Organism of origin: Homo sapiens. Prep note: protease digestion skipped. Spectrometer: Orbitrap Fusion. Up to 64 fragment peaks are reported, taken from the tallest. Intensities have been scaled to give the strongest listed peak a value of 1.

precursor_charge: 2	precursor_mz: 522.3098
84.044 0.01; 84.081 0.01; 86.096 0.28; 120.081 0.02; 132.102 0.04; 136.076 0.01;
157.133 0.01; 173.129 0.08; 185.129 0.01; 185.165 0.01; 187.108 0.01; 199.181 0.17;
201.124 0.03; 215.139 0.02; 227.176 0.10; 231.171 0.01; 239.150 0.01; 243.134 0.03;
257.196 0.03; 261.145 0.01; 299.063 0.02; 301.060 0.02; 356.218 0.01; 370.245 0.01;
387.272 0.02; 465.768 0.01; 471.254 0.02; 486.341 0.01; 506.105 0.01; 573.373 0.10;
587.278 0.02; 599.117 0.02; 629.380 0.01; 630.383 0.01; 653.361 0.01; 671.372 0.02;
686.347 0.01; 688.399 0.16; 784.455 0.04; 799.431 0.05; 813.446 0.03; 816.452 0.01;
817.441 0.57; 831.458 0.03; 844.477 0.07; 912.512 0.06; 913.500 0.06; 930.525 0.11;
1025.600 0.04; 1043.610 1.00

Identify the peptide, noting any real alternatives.
#1 LLEDSVRVL, 0.99

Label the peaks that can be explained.
132.10 y1; 231.17 y2; 387.27 y3; 486.34 y4; 573.37 y5; 688.40 y6; 817.44 y7; 930.53 y8; 465.77 y8^2+; 227.18 b2; 356.22 b3; 813.45 b7; 912.51 b8; 370.25 y3-NH3; 671.37 y6-NH3; 799.43 y7-H2O; 913.50 y8-NH3; 199.18 a2; 1043.61 p; 187.11 internal-SV; 215.14 internal-LE-CO; 243.13 internal-LE; 84.04 Imm-E-H2O; 86.10 Imm-L/I

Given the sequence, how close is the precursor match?
Theoretical m/z 522.3084; mass error +2.7 ppm.

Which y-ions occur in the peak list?
y1, y2, y3, y4, y5, y6, y7 and y8.